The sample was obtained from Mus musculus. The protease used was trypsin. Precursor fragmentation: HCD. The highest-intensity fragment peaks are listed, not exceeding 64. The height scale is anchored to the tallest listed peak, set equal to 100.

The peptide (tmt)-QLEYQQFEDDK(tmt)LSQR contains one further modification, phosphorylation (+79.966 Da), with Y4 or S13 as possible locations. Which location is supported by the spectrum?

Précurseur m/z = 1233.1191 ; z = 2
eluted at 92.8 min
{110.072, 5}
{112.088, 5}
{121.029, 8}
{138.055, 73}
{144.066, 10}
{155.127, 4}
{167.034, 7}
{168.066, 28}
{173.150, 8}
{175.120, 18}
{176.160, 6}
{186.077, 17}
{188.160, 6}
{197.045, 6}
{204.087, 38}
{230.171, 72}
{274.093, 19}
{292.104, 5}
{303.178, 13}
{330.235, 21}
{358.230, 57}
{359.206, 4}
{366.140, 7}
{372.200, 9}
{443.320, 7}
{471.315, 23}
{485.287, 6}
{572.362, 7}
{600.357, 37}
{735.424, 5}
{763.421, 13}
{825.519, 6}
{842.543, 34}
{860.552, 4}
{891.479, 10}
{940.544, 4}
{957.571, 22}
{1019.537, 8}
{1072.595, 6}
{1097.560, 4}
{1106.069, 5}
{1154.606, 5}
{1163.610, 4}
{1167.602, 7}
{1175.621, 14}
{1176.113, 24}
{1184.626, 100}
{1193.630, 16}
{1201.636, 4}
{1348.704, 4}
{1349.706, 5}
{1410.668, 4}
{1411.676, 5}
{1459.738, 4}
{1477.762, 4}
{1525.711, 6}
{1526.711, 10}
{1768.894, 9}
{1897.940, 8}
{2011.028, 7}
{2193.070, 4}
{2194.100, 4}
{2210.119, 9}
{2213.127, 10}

Putting the modification on S13 matches b4 at 763.421, b5 at 891.479 and b6 at 1019.537; putting it on Y4 does not. The peptide is (tmt)-QLEYQQFEDDK(tmt)LS(ph)QR, with the modification on S13.

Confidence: 0.99
Interpreted peaks: 175.120 [y1], 303.178 [y2], 358.230 [b1], 471.315 [b2], 600.357 [b3], 763.421 [b4], 891.479 [b5], 1019.537 [b6], 1410.668 [b9], 1525.711 [b10], 372.200 [y3-H3PO4], 485.287 [y4-H3PO4], 842.543 [y5-H3PO4], 957.571 [y6-H3PO4], 1072.595 [y7-H3PO4], 1201.636 [y8-H3PO4], 1348.704 [y9-H3PO4], 330.235 [a1], 443.320 [a2], 572.362 [a3], 735.424 [a4], 112.088 [immonium R-NH3], 230.171 [intact tag], 1349.706 [y9-H3PO4 iso1], 1411.676 [b9 iso1], 1526.711 [b10 iso1]